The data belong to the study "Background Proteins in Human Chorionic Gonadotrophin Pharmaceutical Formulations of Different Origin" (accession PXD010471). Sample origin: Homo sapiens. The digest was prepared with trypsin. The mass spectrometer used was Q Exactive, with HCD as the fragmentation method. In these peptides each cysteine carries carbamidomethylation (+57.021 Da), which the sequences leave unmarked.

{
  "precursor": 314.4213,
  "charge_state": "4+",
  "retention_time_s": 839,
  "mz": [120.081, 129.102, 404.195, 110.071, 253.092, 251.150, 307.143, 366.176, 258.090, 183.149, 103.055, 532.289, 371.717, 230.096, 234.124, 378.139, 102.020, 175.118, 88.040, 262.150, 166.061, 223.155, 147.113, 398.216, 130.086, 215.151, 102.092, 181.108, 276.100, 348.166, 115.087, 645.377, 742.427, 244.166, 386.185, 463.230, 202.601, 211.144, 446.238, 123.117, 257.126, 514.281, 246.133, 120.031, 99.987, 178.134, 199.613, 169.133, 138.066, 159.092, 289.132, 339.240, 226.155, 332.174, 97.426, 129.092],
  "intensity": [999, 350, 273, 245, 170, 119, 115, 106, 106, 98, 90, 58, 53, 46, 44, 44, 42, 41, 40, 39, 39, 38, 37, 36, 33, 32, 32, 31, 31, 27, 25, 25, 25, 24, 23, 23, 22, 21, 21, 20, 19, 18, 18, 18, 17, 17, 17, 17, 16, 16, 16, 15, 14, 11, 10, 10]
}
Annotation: 147.113 is y1; 307.143 is y2; 404.195 is y3; 202.601 is y3++; 532.289 is y4; 645.377 is y5; 742.427 is y6; 371.717 is y6++; 332.174 is y8+++; 398.216 is b3; 199.613 is b3++; 257.126 is b4++; 129.102 is y1-H2O; 130.086 is y1-NH3; 289.132 is y2-H2O; 386.185 is y3-H2O; 514.281 is y4-H2O; 183.149 is internal-PI-CO; 211.144 is internal-PI; 223.155 is internal-LH-CO; 226.155 is internal-KP; 230.096 is internal-PC-CO; 251.150 is internal-LH; 253.092 is internal-HD; 258.090 is internal-PC; 339.240 is internal-PIK; 366.176 is internal-LHD; 463.230 is internal-LHDP; 88.040 is imm(D); 110.071 is imm(H); 120.081 is imm(F)
Peptide matches:
1. FLHDPIKPCK: near certain, 99%
Modified residues: only the fixed ones
Molecular formula: C58H91N15O14S
Theoretical neutral mass: 1253.6591 Da
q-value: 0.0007
Source protein: Secreted frizzled-related protein 4 (SFRP4, Q6FHJ7)
Position in protein: 89-98
Order taken from the database: F1-L2